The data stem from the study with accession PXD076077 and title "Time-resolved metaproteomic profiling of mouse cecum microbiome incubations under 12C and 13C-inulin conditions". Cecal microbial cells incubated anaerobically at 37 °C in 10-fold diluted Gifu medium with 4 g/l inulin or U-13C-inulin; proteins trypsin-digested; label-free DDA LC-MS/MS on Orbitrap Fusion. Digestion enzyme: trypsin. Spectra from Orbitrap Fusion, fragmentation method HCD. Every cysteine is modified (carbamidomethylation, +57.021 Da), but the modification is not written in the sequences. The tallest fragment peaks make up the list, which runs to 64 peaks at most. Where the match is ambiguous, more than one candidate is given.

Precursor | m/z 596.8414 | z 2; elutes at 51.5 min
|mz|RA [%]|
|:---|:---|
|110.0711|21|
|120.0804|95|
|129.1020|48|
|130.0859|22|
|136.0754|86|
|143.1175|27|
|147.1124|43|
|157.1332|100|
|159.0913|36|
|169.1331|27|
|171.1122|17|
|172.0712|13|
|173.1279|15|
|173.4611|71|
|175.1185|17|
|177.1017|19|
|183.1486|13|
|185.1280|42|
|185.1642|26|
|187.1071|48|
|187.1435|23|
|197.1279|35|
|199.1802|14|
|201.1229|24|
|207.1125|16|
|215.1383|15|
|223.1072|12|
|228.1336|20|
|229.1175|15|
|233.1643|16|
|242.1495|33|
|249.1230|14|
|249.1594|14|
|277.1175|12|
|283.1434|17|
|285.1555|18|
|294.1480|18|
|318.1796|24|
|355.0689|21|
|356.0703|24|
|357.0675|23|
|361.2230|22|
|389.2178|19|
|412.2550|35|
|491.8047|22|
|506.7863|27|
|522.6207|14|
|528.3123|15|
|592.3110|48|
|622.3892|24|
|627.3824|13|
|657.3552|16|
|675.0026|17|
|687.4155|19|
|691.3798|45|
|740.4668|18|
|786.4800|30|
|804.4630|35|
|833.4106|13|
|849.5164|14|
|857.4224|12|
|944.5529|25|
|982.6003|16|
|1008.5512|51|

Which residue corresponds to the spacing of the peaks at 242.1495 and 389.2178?
With a residue mass of 147.0684, phenylalanine (F) matches the gap of 147.0683.

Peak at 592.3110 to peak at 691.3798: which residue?
Delta = 99.0688; match: valine (V) (residue mass 99.0684).

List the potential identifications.
AIGFLVGQIM(ox)K [0.99]

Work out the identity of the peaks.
{"immonium F": 120.0804, "y1-H2O": 129.1020, "y1-NH3": 130.0859, "y1": 147.1124, "a2": 157.1332, "b2": 185.1280, "b3": 242.1495, "y2-NH3": 277.1175, "int(VGQ)": 285.1555, "y2": 294.1480, "int(IGF)": 318.1796, "a4": 361.2230, "b4": 389.2178, "y5-CH4SO": 528.3123, "y5": 592.3110, "y6-CH4SO": 627.3824, "y6": 691.3798, "y7-CH4SO": 740.4668, "y7": 804.4630, "y9-CH4SO": 944.5529, "y9": 1008.5512}